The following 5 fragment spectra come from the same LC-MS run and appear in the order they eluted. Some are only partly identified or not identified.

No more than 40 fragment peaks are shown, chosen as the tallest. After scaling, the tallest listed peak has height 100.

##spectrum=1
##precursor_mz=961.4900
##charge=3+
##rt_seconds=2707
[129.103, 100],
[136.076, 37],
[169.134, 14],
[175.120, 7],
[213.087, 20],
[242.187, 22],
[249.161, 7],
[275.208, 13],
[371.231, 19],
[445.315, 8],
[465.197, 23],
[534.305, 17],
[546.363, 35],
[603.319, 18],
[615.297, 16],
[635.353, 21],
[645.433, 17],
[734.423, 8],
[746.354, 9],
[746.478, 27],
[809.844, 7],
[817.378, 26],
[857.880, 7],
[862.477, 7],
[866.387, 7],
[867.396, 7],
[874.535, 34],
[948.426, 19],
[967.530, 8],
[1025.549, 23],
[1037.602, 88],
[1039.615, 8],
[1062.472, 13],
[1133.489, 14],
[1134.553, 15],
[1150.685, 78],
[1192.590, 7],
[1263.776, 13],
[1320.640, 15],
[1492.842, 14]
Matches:
#1 LKEEDMAMNAQQDNILYQTVTGLKK via the M+1 peak, 0.90
Modified residues: none; Calculated mass: 2880.4361 Da; Intensity explained: 75%; Backbone bonds with an ion: 17 of 24; Source protein: Serine/threonine-protein kinase RIO1 (RIOK1, Q9BRS2); Position in protein: 450-474; Protein's organism: Homo sapiens
Peak annotations: 129.103 is y1-H2O, 1037.602 is y9, 1150.685 is y10, 136.076 is imm(Y), 546.363 is y5, 874.535 is y8, 746.478 is y7, 817.378 is b7, 242.187 is b2, 371.231 is b3, 948.426 is b8, 645.433 is y6, 615.297 is b5, 1320.640 is y23(2+), 1492.842 is y13, 1133.489 is b10, 275.208 is y2, 1062.472 is b9, 1263.776 is y11, 445.315 is y4, 967.530 is y17(2+), 809.844 is b14(2+), 857.880 is b15-NH3(2+), 866.387 is b15(2+)

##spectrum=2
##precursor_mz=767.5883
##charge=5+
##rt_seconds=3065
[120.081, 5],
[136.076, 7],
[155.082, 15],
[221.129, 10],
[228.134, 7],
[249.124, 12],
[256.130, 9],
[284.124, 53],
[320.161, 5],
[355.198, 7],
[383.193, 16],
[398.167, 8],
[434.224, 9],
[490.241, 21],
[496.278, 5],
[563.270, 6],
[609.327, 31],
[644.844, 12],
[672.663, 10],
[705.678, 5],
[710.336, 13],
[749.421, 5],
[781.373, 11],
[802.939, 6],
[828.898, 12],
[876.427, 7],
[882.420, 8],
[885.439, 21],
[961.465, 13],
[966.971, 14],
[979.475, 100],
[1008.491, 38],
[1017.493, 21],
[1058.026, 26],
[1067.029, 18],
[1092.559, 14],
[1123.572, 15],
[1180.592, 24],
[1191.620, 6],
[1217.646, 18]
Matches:
#1 LGTIRPSSSVM[+15.9949]NMHEIYTVLNPGEVLPTAFEASEK, 0.55
#2 LGTIRPSSSVMNM[+15.9949]HEIYTVLNPGEVLPTAFEASEK, 0.30
These differ only in where the modification sits.
Source protein: Tubulointerstitial nephritis antigen-like (TINAGL1, Q9GZM7); Position in protein: 178-212; Protein's organism: Homo sapiens
Peak annotations, taking the likeliest candidate: 979.475 is y9, 284.124 is int(PGE), 1008.491 is b18-H2O(2+), 1058.026 is b19-H2O(2+), 1180.592 is b21(2+), 490.241 is y9(2+), 1017.493 is b18(2+), 885.439 is b16(2+), 1067.029 is b19(2+), 383.193 is int(PGEV), 1123.572 is b20(2+), 155.082 is int(PG), 966.971 is b17(2+), 1092.559 is y10, 710.336 is y6, 961.465 is y9-H2O, 828.898 is b15(2+), 781.373 is y7, 434.224 is y4, 882.420 is y8, 398.167 is int(NPGE), 228.134 is int(LN), 136.076 is imm(Y), 876.427 is b16-H2O(2+), 563.270 is y5, 1191.620 is y11, 320.161 is int(TAF), 120.081 is imm(F), 496.278 is int(PGEVL)

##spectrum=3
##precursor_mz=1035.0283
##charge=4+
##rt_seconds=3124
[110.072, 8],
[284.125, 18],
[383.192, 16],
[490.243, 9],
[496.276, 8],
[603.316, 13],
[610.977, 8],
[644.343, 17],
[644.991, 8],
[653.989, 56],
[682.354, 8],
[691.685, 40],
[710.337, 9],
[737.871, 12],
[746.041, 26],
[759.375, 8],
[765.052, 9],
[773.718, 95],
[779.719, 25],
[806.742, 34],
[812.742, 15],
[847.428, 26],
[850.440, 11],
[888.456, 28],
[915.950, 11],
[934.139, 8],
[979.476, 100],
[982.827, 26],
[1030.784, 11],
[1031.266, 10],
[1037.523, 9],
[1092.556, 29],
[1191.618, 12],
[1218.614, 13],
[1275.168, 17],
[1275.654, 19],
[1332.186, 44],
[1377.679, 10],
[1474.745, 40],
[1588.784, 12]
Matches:
#1 YRLGTIRPSSSVMNMHEIYTVLNPGEVLPTAFEASEK, 0.90
Modified residues: none; Calculated mass: 4136.0711 Da; Error: +3.1 ppm; Intensity explained: 73%; Backbone bonds with an ion: 14 of 36; Source protein: Tubulointerstitial nephritis antigen-like (TINAGL1, Q9GZM7); Position in protein: 176-212; Protein's organism: Homo sapiens
Peak annotations: 979.476 is y9, 653.989 is b17(3+), 1332.186 is b23(2+), 691.685 is b18(3+), 1474.745 is y14, 1092.556 is y10, 888.456 is b23(3+), 982.827 is b26(3+), 746.041 is b19(3+), 847.428 is b15(2+), 779.719 is b20(3+), 284.125 is int(PGE), 1275.168 is b22(2+), 383.192 is int(PGEV), 812.742 is b21(3+), 1218.614 is b21(2+), 737.871 is y14(2+), 1588.784 is y15, 1191.618 is y11, 850.440 is b22(3+), 1030.784 is parent-NH3(4+), 915.950 is b16(2+), 1377.679 is y13, 490.243 is y9(2+), 710.337 is y6, 110.072 is imm(H), 496.276 is int(PGEVL), 610.977 is b16(3+)

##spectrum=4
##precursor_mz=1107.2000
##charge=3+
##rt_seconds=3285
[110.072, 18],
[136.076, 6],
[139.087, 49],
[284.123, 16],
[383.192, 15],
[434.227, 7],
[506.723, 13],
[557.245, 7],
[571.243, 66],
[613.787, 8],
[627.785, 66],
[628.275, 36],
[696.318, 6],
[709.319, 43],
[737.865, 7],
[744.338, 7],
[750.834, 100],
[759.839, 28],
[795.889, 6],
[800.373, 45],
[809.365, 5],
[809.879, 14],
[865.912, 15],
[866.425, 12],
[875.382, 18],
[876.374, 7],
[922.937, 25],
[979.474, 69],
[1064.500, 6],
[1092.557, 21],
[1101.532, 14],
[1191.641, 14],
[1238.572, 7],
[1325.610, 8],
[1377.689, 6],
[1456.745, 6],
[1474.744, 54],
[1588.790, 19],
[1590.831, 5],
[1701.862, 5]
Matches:
#1 [+42.0106]-PSSSVMNMHEIYTVLNPGEVLPTAFEASEK, 0.90
Modified residues: acetylation on the N-terminus; Calculated mass: 3318.5788 Da; Error: -0.2 ppm; Intensity explained: 38%; Backbone bonds with an ion: 10 of 29; Source protein: Tubulointerstitial nephritis antigen-like (TINAGL1, Q9GZM7); Position in protein: 183-212; Protein's organism: Homo sapiens
Peak annotations: 979.474 is y9, 1474.744 is y14, 628.275 is b11(2+), 1092.557 is y10, 1588.790 is y15, 110.072 is imm(H), 284.123 is int(PGE), 383.192 is int(PGEV), 809.879 is b14(2+), 1191.641 is y11, 1101.532 is parent-NH3(3+), 737.865 is y14(2+), 876.374 is b8, 434.227 is y4, 1456.745 is y14-H2O, 136.076 is imm(Y), 1377.689 is y13, 1701.862 is y16

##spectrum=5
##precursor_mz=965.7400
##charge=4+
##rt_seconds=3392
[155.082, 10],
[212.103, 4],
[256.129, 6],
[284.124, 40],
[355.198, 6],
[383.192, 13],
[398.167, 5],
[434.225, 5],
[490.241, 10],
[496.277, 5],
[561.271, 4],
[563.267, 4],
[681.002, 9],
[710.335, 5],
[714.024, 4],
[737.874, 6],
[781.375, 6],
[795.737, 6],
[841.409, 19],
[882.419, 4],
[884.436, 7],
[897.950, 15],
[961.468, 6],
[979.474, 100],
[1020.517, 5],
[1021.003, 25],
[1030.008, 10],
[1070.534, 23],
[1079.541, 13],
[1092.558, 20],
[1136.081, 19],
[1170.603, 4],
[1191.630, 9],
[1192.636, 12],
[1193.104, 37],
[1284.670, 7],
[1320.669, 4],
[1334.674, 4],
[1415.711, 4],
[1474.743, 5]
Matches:
#1 [+42.0106]-LGTIRPSSSVMNMHEIYTVLNPGEVLPTAFEASEK, 0.90
Modified residues: acetylation on the N-terminus; Calculated mass: 3858.9172 Da; Error: +3.5 ppm; Intensity explained: 51%; Backbone bonds with an ion: 10 of 34; Source protein: Tubulointerstitial nephritis antigen-like (TINAGL1, Q9GZM7); Position in protein: 178-212; Protein's organism: Homo sapiens
Peak annotations: 979.474 is y9, 284.124 is int(PGE), 1092.558 is y10, 383.192 is int(PGEV), 1192.636 is y11 13C, 490.241 is y9(2+), 1191.630 is y11, 737.874 is y14(2+), 781.375 is y7, 398.167 is int(NPGE), 434.225 is y4, 496.277 is int(PGEVL), 710.335 is y6, 1474.743 is y14, 882.419 is y8, 563.267 is y5, 1320.669 is y12

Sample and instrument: Biological source: Homo sapiens. The peptides result from digestion with trypsin. Fragmentation type: HCD.